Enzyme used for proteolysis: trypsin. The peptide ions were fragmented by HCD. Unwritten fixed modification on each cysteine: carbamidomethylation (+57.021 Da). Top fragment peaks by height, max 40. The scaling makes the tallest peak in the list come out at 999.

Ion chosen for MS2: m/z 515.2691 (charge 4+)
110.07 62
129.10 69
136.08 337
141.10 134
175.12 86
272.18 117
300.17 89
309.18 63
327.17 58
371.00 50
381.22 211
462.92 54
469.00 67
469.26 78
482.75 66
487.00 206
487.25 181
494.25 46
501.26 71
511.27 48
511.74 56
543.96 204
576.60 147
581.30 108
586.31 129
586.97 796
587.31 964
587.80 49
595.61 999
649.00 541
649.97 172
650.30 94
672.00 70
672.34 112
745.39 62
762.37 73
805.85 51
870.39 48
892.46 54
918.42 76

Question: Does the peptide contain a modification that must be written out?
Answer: The answer is no.

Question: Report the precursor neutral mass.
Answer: 2057.047 Da, the result of (m/z minus 1.00728) times 4.

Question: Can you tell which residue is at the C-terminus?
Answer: It is arginine (R).

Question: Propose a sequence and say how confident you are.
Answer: LWEKDRGSVSGPEASRQR (prob. 0.99)

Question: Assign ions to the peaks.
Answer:
175.12,y1 +R
309.18,y5^2
494.25,y9^2
587.31,y11^2 +SV
462.92,y13^3 +RG
501.26,y14^3 +D
543.96,y15^3 +K
586.97,y16^3 +E
649.00,y17^3 +W
487.00,y17^4
300.17,b2 +LW
672.34,b5 +EKD
272.18,a2
487.25,y17^4+i